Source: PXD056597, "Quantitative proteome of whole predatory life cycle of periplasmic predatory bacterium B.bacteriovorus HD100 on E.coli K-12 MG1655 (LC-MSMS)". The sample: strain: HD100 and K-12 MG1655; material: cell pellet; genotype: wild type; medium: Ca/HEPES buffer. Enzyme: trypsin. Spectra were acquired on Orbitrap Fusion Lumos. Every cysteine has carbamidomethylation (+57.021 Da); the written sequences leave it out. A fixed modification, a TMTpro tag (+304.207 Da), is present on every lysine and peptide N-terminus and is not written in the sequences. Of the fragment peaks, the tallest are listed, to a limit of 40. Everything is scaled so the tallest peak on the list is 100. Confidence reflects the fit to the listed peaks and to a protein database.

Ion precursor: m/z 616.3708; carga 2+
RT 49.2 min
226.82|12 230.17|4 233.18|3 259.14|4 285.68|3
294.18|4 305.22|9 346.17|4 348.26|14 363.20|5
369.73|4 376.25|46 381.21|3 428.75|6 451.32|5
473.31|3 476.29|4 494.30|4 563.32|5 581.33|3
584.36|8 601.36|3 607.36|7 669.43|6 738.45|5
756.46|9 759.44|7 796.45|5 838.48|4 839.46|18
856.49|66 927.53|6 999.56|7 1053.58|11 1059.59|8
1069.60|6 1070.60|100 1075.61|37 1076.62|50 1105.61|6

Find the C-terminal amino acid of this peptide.
Arginine, R.

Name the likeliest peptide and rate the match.
APPVSISTR - firm

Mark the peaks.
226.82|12 [?] 230.17|4 [?] 233.18|3 [?] 259.14|4 [y2-NH3] 285.68|3 [?]
294.18|4 [internal PPV] 305.22|9 [whole tag] 346.17|4 [y3-NH3] 348.26|14 [a1] 363.20|5 [y3]
369.73|4 [?] 376.25|46 [b1] 381.21|3 [internal PPVS] 428.75|6 [y8^2] 451.32|5 [?]
473.31|3 [b2] 476.29|4 [y4] 494.30|4 [internal PPVSI] 563.32|5 [y5] 581.33|3 [internal PPVSIS]
584.36|8 [?] 601.36|3 [?] 607.36|7 [p-H2O^2] 669.43|6 [b4] 738.45|5 [b5-H2O]
756.46|9 [b5] 759.44|7 [y7] 796.45|5 [?] 838.48|4 [y8-H2O] 839.46|18 [y8-NH3]
856.49|66 [y8] 927.53|6 [?] 999.56|7 [?] 1053.58|11 [?] 1059.59|8 [?]
1069.60|6 [?] 1070.60|100 [?] 1075.61|37 [?] 1076.62|50 [?] 1105.61|6 [?]

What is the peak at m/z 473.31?
The annotation at m/z 473.31 is b2, which stands for the first 2 residues (AP), charge 1+.

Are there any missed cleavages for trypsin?
No.

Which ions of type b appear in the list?
b1, b2, b4 and b5.